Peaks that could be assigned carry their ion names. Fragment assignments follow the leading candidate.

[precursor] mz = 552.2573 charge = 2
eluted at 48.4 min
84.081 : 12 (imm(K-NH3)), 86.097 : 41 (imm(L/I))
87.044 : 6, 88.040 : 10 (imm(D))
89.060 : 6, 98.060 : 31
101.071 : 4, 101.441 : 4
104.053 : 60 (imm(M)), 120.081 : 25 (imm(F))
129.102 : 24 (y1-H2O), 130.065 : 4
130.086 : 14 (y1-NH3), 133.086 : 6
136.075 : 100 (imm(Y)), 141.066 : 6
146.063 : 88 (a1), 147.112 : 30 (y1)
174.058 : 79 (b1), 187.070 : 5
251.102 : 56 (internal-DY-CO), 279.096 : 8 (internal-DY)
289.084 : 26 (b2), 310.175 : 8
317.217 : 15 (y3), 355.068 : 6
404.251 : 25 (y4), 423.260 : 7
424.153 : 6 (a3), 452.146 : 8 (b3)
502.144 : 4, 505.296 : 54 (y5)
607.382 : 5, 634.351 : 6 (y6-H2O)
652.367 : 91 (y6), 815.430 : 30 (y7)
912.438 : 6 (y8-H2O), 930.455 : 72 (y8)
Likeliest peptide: [Acetyl]-MDYFTSGLK
Probability correct: 99%
Modifications: acetylation on the N-terminus
Elemental formula: C50H74N10O16S
Mass error: -0.4 ppm
Bond coverage: 7 of 8
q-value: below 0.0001
Protein: Vesicle tethering protein Uso1/P115-like head domain-containing protein (NEZAVI_LOCUS14232, A0A9P0HNY3)
Taxon: Nezara viridula
Observed mass: 1102.500 Da

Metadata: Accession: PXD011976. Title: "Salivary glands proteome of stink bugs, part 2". The specimen is from Nezara viridula. Recorded for this sample: material: salivary glands; sex and stage: mature female; extract: soluble protein extract, trypsin digest. Digestion was done with trypsin. The spectra were recorded on Q Exactive Plus.